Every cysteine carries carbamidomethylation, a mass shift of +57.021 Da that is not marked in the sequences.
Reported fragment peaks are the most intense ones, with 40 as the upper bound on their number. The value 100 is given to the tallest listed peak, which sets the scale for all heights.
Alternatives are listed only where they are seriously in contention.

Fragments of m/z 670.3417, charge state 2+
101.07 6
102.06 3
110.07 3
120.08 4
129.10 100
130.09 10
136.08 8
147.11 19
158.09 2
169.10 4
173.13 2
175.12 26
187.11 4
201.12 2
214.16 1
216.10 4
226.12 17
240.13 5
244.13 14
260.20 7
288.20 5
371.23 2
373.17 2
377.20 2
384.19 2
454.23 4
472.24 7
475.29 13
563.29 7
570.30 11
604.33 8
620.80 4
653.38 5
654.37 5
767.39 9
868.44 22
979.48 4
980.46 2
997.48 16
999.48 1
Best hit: VDKETYESQLK
Assignment confidence: 99%
Chemical formula: C58H94N14O22; Theoretical neutral mass: 1338.6667 Da; Mass error: +1.6 ppm; Intensity explained: 69%; Backbone bonds with an ion: 9 of 10; Measured neutral mass: 1338.669 Da; Order not shown by the fragments: S8-Q9
Ion assignments: {"y1 +K": 147.11, "y2 +L": 260.20, "y4 +SQ": 475.29, "y5 +E": 604.33, "y6 +Y": 767.39, "y7 +T": 868.44, "y8 +E": 997.48, "y9(2+) +K": 563.29, "y10(2+) +D": 620.80, "b4": 472.24, "y1-H2O": 129.10, "y1-NH3": 130.09, "y3-NH3": 371.23, "y8-H2O": 979.48, "y8-NH3": 980.46, "b4-H2O": 454.23, "a2": 187.11, "int. DKE": 373.17, "immonium Q": 101.07, "immonium E": 102.06, "immonium Y": 136.08}

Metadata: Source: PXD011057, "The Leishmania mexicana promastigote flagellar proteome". This sample is of Leishmania mexicana MHOM/GT/2001/U1103 origin. The study defines the protein composition of the Leishmania mexicana promastigote flagellum. Promastigotes were deflagellated by calcium shock and mechanical shearing; isolated flagella and deflagellated cell bodies were each split into detergent-soluble and detergent-insoluble fractions, and the four fractions were compared by label-free spectral index quantitation (SINQ) to find proteins enriched in each. Sample details: run type: fraction series; time: promastigote stage; material: deflagellated cell bodies; extract: detergent-soluble (1% octylglucoside supernatant); fraction: gel slice 3. Proteolytic enzyme: trypsin. Instrument for these spectra: Q Exactive.